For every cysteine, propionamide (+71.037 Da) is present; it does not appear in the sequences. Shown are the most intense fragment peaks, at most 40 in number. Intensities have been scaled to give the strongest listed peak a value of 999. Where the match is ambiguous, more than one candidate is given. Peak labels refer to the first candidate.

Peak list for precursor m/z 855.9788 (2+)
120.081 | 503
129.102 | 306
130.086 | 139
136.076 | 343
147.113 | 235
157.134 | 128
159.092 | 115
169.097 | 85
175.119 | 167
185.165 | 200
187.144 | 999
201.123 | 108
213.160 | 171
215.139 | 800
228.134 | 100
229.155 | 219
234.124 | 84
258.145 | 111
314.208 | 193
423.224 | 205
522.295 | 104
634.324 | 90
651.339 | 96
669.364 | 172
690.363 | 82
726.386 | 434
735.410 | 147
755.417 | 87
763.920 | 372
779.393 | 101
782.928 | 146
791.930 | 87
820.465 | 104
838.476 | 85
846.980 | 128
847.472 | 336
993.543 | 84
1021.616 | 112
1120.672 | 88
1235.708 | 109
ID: unknown

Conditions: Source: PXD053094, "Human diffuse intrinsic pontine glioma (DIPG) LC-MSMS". The sample derives from Homo sapiens. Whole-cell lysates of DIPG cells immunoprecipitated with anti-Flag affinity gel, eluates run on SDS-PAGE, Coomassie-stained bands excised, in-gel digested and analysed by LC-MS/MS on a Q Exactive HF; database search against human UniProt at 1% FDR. Recorded for this sample: material: anti-Flag immunoprecipitate from whole-cell lysate; extract: Flag affinity pull-down, SDS-PAGE gel bands. The proteins were cleaved with trypsin. Mass spectrometer Q Exactive HF, fragmentation HCD.